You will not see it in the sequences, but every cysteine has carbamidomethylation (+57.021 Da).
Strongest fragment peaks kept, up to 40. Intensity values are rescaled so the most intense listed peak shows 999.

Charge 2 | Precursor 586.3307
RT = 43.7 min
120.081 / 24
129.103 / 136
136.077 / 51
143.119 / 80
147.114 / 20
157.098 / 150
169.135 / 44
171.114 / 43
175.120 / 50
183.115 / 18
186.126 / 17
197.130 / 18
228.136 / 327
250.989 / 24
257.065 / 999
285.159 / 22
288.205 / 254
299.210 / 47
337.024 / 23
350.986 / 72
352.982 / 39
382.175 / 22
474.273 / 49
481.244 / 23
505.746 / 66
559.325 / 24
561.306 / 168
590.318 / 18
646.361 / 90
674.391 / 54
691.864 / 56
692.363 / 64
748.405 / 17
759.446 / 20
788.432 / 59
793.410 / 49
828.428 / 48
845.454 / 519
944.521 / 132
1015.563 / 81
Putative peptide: GVAVGNLSADLR
Conf.: 99%
Error: +9.5 ppm | Intensity explained: 55% | Backbone bonds with an ion: 9 of 11 | Source protein: Protocadherin alpha-C1 (PCDHAC1, Q9H158) | Taxon: Homo sapiens
Fragment matches: 129.10 [a2], 143.12 [int VA-CO], 157.10 [b2], 171.11 [int VA], 175.12 [y1], 228.14 [b3], 285.16 [int GNL], 288.21 [y2], 474.27 [y4], 481.24 [b6-NH3], 561.31 [y5], 674.39 [y6], 788.43 [y7], 828.43 [y8-NH3], 845.45 [y8], 944.52 [y9], 1015.56 [y10]

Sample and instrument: Organism(s): Homo sapiens. Proteins were cut into peptides with trypsin. How were the ions fragmented? By HCD.